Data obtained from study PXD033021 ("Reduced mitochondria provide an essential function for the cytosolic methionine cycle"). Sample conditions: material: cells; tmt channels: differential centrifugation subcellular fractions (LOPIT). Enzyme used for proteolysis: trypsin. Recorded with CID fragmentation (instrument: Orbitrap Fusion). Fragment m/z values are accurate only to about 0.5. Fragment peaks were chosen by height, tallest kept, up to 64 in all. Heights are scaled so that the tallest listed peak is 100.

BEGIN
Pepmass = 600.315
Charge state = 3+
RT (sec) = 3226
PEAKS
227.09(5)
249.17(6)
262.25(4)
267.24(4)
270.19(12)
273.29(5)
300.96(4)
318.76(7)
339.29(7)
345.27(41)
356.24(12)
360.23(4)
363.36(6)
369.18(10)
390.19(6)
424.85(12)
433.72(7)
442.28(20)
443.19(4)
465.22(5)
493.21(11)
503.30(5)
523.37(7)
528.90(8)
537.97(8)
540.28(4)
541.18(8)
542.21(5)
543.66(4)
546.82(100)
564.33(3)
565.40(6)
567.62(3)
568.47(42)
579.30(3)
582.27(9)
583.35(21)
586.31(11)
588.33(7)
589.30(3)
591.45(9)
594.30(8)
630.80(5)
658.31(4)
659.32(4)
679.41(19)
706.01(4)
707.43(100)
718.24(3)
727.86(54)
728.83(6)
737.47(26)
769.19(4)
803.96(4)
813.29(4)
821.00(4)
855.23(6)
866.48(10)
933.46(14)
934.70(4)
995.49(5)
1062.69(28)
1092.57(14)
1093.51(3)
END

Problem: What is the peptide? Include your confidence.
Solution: {"[TMT6plex]-DPPPAPEEHPLQSR": 0.99}

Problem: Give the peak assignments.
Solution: 707.43 is b5, 546.82 is y9++, 727.86 is y13++, 345.27 is b1, 1062.69 is b8, 737.47 is y6, 583.35 is y5-NH3, 442.28 is b2, 679.41 is y12++ or a5, 1092.57 is y9, 933.46 is b7, 424.85 is y7-H2O++, 270.19 is b3++, 866.48 is y7, 369.18 is y6++, 591.45 is b9-H2O++, 582.27 is y10++ or y5-H2O, 594.30 is p-H2O+++, 433.72 is y7++, 390.19 is y3, 503.30 is y4, 630.80 is y11++, 995.49 is y8, 443.19 is b2 isotope, 262.25 is y2, 1093.51 is y9 isotope

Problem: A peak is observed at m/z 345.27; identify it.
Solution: m/z 345.27 is due to b1, that is, the first residue (D), charge 1+.

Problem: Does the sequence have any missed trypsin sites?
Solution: Missed cleavages: none.

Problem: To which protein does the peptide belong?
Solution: Ectonucleoside triphosphate diphosphohydrolase 1 (PAPYR_5745, A0ABQ8UH14), residues 290 to 303.